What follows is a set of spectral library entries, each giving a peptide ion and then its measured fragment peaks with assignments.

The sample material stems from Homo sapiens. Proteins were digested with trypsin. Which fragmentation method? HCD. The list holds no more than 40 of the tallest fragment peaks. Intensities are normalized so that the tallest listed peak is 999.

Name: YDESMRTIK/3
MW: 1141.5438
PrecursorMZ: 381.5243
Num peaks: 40
102.056 124 imm E
110.072 50
119.050 146
120.082 117
129.103 283 y1-H2O
130.087 248 y1-NH3
136.076 999 imm Y
147.045 56
147.113 335 y1
173.129 99
181.061 62
185.166 55
187.109 153
197.129 233 internal-TI-H2O
204.135 59
215.140 49 internal-TI
217.083 166 internal-ES
233.093 53
245.078 79 internal-DE
251.104 45 a2
260.139 58
260.198 106 y2
305.183 70
308.665 77
368.214 59 y6++
400.195 50
403.233 96
423.730 95 y7-H2O++
432.736 70 y7++
490.249 197 y8++
501.275 62
502.301 44
518.285 46
519.278 116
547.265 138
549.302 108
561.305 83
648.389 48 y5
720.299 49
735.421 162 y6
Assignment confidence: 0.99

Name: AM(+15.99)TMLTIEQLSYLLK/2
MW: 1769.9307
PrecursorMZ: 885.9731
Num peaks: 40
138.055 457
147.113 125 y1
202.053 240
219.079 474 b2
230.113 666
233.096 70 internal-TM
256.129 64 b3-CH4SO
260.197 128 y2
276.167 64
302.117 220 b3-H2O
320.127 541 b3
342.203 105
357.160 75
373.282 118 y3
433.157 189 b4-H2O
451.167 191 b4
534.207 65
536.259 70 a5
536.344 177 y4
546.241 151 b5-H2O
564.252 147 b5
570.313 148
623.376 203 y5
629.279 71
647.292 187 b6-H2O
736.466 118 y6
760.376 105 b7-H2O
762.330 158
767.934 66 y13-H2O++
847.495 65 y7-NH3
864.520 197 y7
876.966 67 prec-H2O++
993.563 555 y8
1088.577 371
1106.645 434 y9
1207.693 999 y10
1265.667 82
1320.776 580 y11
1451.815 177 y12
1552.864 358 y13
Assignment confidence: 0.99

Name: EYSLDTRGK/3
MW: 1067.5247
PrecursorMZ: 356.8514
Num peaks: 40
102.056 135 a1
107.050 82
110.072 86
119.050 51
120.082 194
129.103 232 y1-H2O
130.087 136 y1-NH3
136.076 975 imm Y
147.113 168 y1
153.067 48
159.114 581
173.129 999 internal-SL-CO
187.109 347 y2-NH3
201.124 165 internal-SL
202.087 125
204.134 45 y2
207.114 49
226.156 47
231.146 313 y4++
244.167 283
247.109 773
265.119 132 a2
275.104 64 b2-H2O
288.660 219 y5++
331.199 66
333.189 120
345.202 209 y6++
346.697 94
388.718 267 y7++
410.242 87
428.252 242
429.211 49
448.217 98
461.285 420 y4
505.287 48
527.321 317
558.302 71 y5-H2O
559.290 53 y5-NH3
576.313 771 y5
689.397 47 y6
Assignment confidence: 0.99